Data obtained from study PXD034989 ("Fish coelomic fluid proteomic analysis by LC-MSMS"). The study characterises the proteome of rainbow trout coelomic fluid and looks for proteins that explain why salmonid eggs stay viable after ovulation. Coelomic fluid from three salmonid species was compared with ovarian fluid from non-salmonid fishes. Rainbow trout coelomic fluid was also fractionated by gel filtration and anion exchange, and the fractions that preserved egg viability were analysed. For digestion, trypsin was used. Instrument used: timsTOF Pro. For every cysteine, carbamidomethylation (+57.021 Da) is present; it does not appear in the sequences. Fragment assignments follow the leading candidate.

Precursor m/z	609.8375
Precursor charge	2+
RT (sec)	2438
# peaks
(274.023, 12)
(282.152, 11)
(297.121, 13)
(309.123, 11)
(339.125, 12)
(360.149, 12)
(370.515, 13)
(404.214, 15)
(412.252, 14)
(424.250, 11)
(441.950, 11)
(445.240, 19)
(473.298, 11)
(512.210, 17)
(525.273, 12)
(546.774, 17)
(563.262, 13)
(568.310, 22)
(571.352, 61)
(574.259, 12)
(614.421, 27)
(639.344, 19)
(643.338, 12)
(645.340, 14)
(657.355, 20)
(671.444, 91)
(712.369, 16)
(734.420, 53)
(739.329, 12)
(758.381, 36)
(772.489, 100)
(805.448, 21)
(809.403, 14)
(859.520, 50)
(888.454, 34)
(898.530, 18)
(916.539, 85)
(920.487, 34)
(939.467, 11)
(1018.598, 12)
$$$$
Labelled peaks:
b5+: 360.149
y6+: 614.421
y7+: 671.444
y8+: 772.489
y9+: 859.520
y10-H2O+: 898.530
y10+: 916.539
Peptide call: GGSTGSTGGLLAIK (90%)
Theoretical neutral mass: 1217.6616 Da; Precursor mass error: -0.9 ppm; Explained intensity: 38%; Bonds covered: 5 of 13; Protein match: Complement C8 alpha chain (c8a, A0A674AXU9); Position in protein: 457-470; Neutral mass: 1217.660 Da; Order not shown by the fragments: G1-T4, G9-K14